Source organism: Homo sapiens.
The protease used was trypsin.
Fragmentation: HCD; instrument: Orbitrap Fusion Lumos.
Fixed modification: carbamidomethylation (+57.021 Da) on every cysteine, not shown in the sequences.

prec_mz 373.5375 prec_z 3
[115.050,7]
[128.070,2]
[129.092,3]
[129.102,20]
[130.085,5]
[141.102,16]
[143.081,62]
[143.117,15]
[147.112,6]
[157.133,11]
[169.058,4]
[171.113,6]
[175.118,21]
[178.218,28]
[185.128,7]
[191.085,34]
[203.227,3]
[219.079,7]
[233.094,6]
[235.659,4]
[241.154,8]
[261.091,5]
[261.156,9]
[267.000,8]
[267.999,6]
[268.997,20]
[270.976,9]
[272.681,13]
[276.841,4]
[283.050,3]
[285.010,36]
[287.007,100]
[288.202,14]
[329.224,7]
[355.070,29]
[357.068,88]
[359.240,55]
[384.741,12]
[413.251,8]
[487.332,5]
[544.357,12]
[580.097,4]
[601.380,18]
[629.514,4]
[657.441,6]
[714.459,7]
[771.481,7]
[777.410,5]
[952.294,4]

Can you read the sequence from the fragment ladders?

Given a precursor m/z of 373.5375 and a charge of 3+, the neutral mass equals 1117.591 Da.

Start at 19.018 (water plus a proton) and follow the y series from the C-terminus:
y1 175.118: +156.100 = R
y2 288.202: +113.084 = L/I
y3 359.240: +71.038 = A
y ion 601.380: +242.140 = a gap that fits E + L/I, or K + N (order open)
y ion 714.459: +113.079 = L/I
y ion 771.481: +57.022 = G
Between the last y ion and the whole peptide (MH+): 347.12 = a gap of unknown composition

So far the sequence reads (347.12 Da)GL(242.140 Da)ALR, with masses in place of the unread parts. I and L are not distinguished.

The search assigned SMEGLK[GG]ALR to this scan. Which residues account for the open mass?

347.12 = SME (calculated 347.115)
242.140 = K[GG] (calculated 242.138)
Calculated mass 1117.591 Da; observed 1117.591 Da.

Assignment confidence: secure
What each peak is:
175.118: y1
288.202: y2
359.240: y3
601.380: y4
714.459: y5
771.481: y6
219.079: b2
191.085: a2
413.251: int(GLK[GG])